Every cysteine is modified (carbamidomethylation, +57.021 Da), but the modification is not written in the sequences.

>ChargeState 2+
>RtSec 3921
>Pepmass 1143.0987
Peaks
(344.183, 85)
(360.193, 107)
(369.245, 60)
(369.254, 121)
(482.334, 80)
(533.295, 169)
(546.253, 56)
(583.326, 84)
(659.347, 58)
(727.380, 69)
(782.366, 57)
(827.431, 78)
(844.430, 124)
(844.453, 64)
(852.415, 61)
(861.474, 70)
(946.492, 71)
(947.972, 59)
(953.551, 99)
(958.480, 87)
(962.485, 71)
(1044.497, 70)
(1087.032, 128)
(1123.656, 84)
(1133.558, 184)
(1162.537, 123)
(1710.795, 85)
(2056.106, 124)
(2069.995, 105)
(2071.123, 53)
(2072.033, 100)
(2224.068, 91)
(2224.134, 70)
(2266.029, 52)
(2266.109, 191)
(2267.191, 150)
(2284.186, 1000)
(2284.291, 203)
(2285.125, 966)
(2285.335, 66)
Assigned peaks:
- y5, 533.295
- y8 +PDV, 844.430
- y9 +N, 958.480
- y11 +GM(+15.99), 1162.537
- b4, 369.245
- b5 +I, 482.334
- b9, 953.551
- b11 +GL, 1123.656
Suggested sequence: AILAILDGWGLGM(+15.99)NPDVSAIDK - 90%
Elemental formula: C102H165N25O32S
Calculated monoisotopic mass: 2284.1773 Da
Precursor mass error: +2.4 ppm
Explained intensity: 15%
Bonds covered: 7 of 21
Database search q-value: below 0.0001
Taxon: Chryseobacterium nematophagum

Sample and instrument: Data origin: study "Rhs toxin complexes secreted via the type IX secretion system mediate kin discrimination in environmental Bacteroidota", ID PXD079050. The material is from Chryseobacterium nematophagum. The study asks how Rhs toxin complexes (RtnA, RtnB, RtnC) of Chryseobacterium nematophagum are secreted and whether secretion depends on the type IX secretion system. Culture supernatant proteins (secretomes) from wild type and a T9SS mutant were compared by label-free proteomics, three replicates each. Sample details: material: culture supernatant (secreted proteins); time: overnight culture; extract: TCA precipitation. The protease here was trypsin. These spectra were measured on timsTOF HT.